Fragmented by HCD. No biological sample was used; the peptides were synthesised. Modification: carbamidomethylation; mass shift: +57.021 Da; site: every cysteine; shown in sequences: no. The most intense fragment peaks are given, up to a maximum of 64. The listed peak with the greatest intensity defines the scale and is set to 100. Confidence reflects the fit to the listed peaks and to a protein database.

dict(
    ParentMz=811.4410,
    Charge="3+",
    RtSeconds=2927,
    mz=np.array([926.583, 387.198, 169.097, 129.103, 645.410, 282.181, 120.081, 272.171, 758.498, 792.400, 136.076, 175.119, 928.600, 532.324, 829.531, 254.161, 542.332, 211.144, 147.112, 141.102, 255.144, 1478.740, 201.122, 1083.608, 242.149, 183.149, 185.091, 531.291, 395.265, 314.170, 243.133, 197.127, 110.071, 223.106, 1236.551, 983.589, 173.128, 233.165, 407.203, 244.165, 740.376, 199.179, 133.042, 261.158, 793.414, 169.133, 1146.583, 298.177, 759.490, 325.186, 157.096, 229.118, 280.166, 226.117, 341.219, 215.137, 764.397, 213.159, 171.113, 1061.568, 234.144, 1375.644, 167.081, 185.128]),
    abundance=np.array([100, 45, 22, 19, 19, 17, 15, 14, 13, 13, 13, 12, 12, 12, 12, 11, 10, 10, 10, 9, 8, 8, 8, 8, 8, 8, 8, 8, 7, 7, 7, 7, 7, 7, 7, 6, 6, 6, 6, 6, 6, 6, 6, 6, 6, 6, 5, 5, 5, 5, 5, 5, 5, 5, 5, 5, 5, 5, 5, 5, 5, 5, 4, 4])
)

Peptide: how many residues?
Number of residues: 21.

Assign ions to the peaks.
Imm-F 120.08
Imm-C(cam) 133.04
Imm-Y 136.08
y(1) 175.12
a(2) 223.11
y(2)-H2O 254.16
y(2)-NH3 255.14
y(2) 272.17
PSL-H2O internal 280.17
IPA internal 282.18
PSL internal 298.18
IPAI internal 395.27
b(3) 407.20
y(4) 532.32
PAILF internal 542.33
y(5) 645.41
y(6) 758.50
b(6) 792.40
y(7) 829.53
y(8) 926.58
b(10) 1146.58
b(12)-H2O 1375.64

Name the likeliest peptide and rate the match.
SYRKQEPSLGCSIPAILFLPR
Probability: 99%

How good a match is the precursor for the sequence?
The mass error is -1.4 ppm, as the calculated m/z is 811.4421.

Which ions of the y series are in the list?
y1, y2, y4, y5, y6, y7 and y8.